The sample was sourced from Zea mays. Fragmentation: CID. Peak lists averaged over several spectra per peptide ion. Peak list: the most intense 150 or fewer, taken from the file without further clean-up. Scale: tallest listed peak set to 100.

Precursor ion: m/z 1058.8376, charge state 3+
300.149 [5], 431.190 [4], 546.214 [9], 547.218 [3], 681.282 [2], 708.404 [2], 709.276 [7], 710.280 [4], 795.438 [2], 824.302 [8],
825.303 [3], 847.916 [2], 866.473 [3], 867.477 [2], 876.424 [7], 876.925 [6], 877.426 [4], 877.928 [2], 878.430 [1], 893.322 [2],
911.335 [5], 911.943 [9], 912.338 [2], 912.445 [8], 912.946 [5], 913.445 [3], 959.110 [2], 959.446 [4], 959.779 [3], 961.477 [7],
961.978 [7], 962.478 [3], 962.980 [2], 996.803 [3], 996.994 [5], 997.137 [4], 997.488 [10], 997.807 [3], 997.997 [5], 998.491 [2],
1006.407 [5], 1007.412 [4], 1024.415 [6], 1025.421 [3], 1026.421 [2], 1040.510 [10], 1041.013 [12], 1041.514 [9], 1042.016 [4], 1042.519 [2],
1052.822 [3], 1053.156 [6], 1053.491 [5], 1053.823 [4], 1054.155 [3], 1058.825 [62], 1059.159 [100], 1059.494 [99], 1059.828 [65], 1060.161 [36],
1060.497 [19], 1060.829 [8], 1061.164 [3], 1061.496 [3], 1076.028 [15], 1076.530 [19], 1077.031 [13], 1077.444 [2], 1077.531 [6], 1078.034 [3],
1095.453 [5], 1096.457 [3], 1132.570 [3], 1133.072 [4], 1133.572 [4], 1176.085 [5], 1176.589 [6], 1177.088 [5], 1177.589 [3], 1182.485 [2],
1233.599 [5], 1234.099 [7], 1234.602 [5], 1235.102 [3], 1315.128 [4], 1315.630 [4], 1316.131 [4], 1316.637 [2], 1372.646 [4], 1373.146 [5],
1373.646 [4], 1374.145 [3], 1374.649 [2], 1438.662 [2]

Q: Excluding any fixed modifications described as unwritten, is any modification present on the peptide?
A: Yes. Modification list: carbamidomethylation on C16.

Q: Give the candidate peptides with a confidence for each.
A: ADLMDYDSIASAVAGC[+57.0215]EGVFHVASPVLSHR
Probability: 99%

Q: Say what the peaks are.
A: 300.149 b3, 431.190 b4, 546.214 b5, 547.218 b5 13C, 681.282 a6, 708.404 y6, 709.276 b6, 710.280 b6 13C, 795.438 y7, 824.302 b7, 825.303 b7 13C, 847.916 y15++, 866.473 y8, 867.477 y8 13C, 876.424 y16++, 876.925 y16++ 13C, 877.426 y16++ 13C2, 877.928 y16++ 13C3, 893.322 b8-H2O, 911.335 b8, 911.943 y17++, 912.338 b8 13C, 912.445 y17++ 13C, 912.946 y17++ 13C2, 913.445 y17++ 13C3, 959.110 y27+++, 959.446 y27+++ 13C, 959.779 y27+++ 13C2, 961.477 y18++, 961.978 y18++ 13C, 962.478 y18++ 13C2, 962.980 y18++ 13C3, 996.803 y28+++, 996.994 y19++, 997.137 y28+++ 13C, 997.488 y28+++ 13C2, 997.807 y28+++ 13C3, 1006.407 b9-H2O, 1007.412 b9-H2O 13C, 1024.415 b9, 1025.421 b9 13C, 1026.421 b9 13C2, 1040.510 y20++, 1041.013 y20++ 13C, 1041.514 y20++ 13C2, 1042.016 y20++ 13C3, 1052.822 parent-H2O+++, 1053.156 parent-H2O+++ 13C, 1053.491 parent-H2O+++ 13C2, 1053.823 parent-H2O+++ 13C3, 1058.825 parent+++, 1059.159 parent+++ 13C, 1059.494 parent+++ 13C2, 1059.828 parent+++ 13C3, 1076.028 y21++, 1076.530 y21++ 13C, 1077.031 y21++ 13C2, 1077.444 b10-H2O, 1077.531 y21++ 13C3, 1095.453 b10, 1096.457 b10 13C, 1132.570 y22++, 1133.072 y22++ 13C, 1133.572 y22++ 13C2, 1176.085 y23++, 1176.589 y23++ 13C, 1177.088 y23++ 13C2, 1177.589 y23++ 13C3, 1182.485 b11, 1233.599 y24++, 1234.099 y24++ 13C, 1234.602 y24++ 13C2, 1235.102 y24++ 13C3, 1315.128 y25++, 1315.630 y25++ 13C, 1316.131 y25++ 13C2, 1316.637 y25++ 13C3, 1372.646 y26++, 1373.146 y26++ 13C, 1373.646 y26++ 13C2, 1374.145 y26++ 13C3